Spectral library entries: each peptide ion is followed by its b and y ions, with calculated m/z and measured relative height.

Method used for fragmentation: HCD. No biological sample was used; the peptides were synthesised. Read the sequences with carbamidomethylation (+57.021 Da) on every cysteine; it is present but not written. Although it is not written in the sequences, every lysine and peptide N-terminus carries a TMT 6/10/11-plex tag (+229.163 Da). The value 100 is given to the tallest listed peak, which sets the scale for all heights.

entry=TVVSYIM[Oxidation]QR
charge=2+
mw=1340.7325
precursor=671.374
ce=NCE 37
mz | I | Annotation
--- | --- | ---
779.450 | 100 | b5
616.387 | 81 | b4
892.534 | 57 | b6
430.286 | 51 | b2
175.119 | 48 | y1
529.355 | 48 | b3
331.218 | 45 | b1
303.178 | 17 | y2
912.461 | 9 | y7
813.392 | 7 | y6
1039.570 | 6 | b7
1011.529 | 4 | y8

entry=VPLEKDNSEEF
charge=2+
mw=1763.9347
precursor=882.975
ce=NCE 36
mz | I | Annotation
--- | --- | ---
329.239 | 100 | b1
1436.711 | 23 | y10
570.855 | 17 | b6++
735.914 | 6 | b9++
800.435 | 6 | b10++
1097.531 | 5 | y7
539.375 | 4 | b3
627.877 | 4 | b7++
668.418 | 4 | b4
1226.574 | 4 | y8
166.086 | 2 | y1
426.291 | 2 | b2
513.342 | 2 | b5++
671.393 | 2 | b8++
718.859 | 2 | y10++
1339.658 | 1 | y9

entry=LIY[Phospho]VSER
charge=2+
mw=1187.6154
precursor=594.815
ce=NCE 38
mz | I | Annotation
--- | --- | ---
175.119 | 100 | y1
343.254 | 51 | b1
456.338 | 48 | b2
699.368 | 46 | b3
846.376 | 32 | y6
798.436 | 29 | b4
1014.511 | 27 | b6
304.162 | 19 | y2
733.292 | 14 | y5
885.468 | 14 | b5
391.194 | 10 | y3
490.262 | 9 | y4

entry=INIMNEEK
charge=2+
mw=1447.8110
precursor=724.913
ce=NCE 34
mz | I | Annotation
--- | --- | ---
343.254 | 100 | b1
457.297 | 89 | b2
376.276 | 72 | y1
570.381 | 44 | b3
505.318 | 39 | y2
879.444 | 39 | y5
748.404 | 33 | y4
1106.571 | 33 | y7
701.422 | 28 | b4
634.361 | 17 | y3
815.465 | 17 | b5
944.507 | 17 | b6
992.528 | 11 | y6
1073.550 | 11 | b7

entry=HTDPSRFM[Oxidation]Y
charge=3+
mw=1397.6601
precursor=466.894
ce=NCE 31
mz | I | Annotation
--- | --- | ---
292.156 | 100 | b3++
816.371 | 89 | y6
583.304 | 64 | b3
367.229 | 59 | b1
184.118 | 22 | b1++
719.318 | 22 | y5
408.689 | 21 | y6++
234.642 | 19 | b2++
182.081 | 13 | y1
468.277 | 8 | b2
609.300 | 8 | b8++
535.783 | 7 | b7++
462.248 | 6 | b6++
931.398 | 5 | y7
632.286 | 3 | y4
680.357 | 1 | b4

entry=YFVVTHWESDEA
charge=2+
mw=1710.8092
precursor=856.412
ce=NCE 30
mz | I | Annotation
--- | --- | ---
646.337 | 100 | b8++
747.367 | 96 | b10++
839.486 | 74 | b5
488.776 | 73 | b6++
581.816 | 54 | b7++
811.888 | 52 | b11++
976.545 | 40 | b6
738.439 | 38 | b4
639.370 | 33 | b3
689.853 | 30 | b9++
540.302 | 14 | b2
736.278 | 14 | y6
393.234 | 7 | b1
421.157 | 7 | y4
873.337 | 7 | y7
974.385 | 6 | y8

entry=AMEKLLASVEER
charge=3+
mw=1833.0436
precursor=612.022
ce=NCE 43
mz | I | Annotation
--- | --- | ---
175.119 | 100 | y1
304.162 | 85 | y2
516.320 | 37 | b5++
651.896 | 30 | b8++
608.380 | 29 | b7++
459.778 | 28 | b4++
572.862 | 28 | b6++
301.207 | 27 | b1
803.426 | 16 | y7
690.342 | 14 | y6
561.290 | 13 | b3
432.248 | 12 | b2
830.473 | 10 | b11++
765.952 | 9 | b10++
637.388 | 8 | y9++
767.429 | 8 | y11++
619.305 | 7 | y5
701.431 | 6 | b9++
916.510 | 6 | y8
433.204 | 4 | y3
532.273 | 3 | y4
918.548 | 2 | b4

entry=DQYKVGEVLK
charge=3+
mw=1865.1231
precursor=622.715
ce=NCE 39
mz | I | Annotation
--- | --- | ---
345.197 | 100 | b1
376.276 | 99 | y1
639.858 | 89 | b7++
497.292 | 70 | b4++
489.360 | 59 | y2
774.492 | 54 | y5
689.393 | 39 | b8++
473.256 | 34 | b2
546.826 | 34 | b5++
588.428 | 34 | y3
761.474 | 31 | y9++
873.561 | 25 | y6
636.319 | 23 | b3
575.337 | 22 | b6++
745.935 | 22 | b9++
615.913 | 19 | y7++
697.445 | 16 | y8++
717.471 | 13 | y4
993.577 | 5 | b4
1278.709 | 4 | b7
1092.645 | 3 | b5

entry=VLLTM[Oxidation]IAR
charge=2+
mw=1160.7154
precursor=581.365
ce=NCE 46
mz | I | Annotation
--- | --- | ---
175.119 | 100 | y1
442.323 | 99 | b2
329.239 | 94 | b1
555.407 | 60 | b3
656.454 | 59 | b4
359.240 | 16 | y3
246.156 | 13 | y2
803.490 | 4 | b5

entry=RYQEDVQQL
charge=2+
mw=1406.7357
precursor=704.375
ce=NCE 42
mz | I | Annotation
--- | --- | ---
461.235 | 100 | b5++
921.463 | 38 | b5
574.799 | 13 | b7++
510.769 | 7 | b6++
403.722 | 6 | b4++
1020.531 | 6 | b6
132.102 | 4 | y1
386.271 | 4 | b1
549.335 | 4 | b2
1148.590 | 4 | b7
806.436 | 3 | b4
638.828 | 2 | b8++
677.393 | 2 | b3
260.160 | 1 | y2

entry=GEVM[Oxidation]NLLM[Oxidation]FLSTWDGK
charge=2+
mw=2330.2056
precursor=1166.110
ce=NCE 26
mz | I | Annotation
--- | --- | ---
433.297 | 100 | y2
922.483 | 29 | y6
1002.549 | 21 | b7
376.276 | 14 | y1
416.234 | 14 | b2
515.303 | 14 | b3
548.324 | 14 | y3
734.403 | 14 | y4
835.451 | 14 | y5
889.465 | 14 | b6
1035.567 | 14 | y7
1182.636 | 14 | y8
776.381 | 7 | b5
1149.585 | 7 | b8
1329.671 | 7 | y9
1409.737 | 7 | b10
1442.755 | 7 | y10
1898.923 | 7 | b14

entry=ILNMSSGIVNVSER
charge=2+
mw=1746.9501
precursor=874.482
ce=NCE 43
mz | I | Annotation
--- | --- | ---
343.254 | 100 | b1
175.119 | 73 | y1
570.381 | 56 | b3
932.507 | 52 | b7
456.338 | 42 | b2
701.422 | 20 | b4
1405.710 | 20 | y13
1045.591 | 18 | b8
391.194 | 15 | y3
1047.543 | 15 | y10
490.262 | 13 | y4
1292.626 | 13 | y12
703.373 | 12 | y6
873.479 | 10 | y8
960.511 | 10 | y9
1178.583 | 10 | y11
304.162 | 9 | y2
604.305 | 9 | y5
788.454 | 9 | b5
875.486 | 9 | b6
1144.660 | 5 | b9
816.457 | 4 | y7
1573.846 | 4 | b13
1258.703 | 3 | b10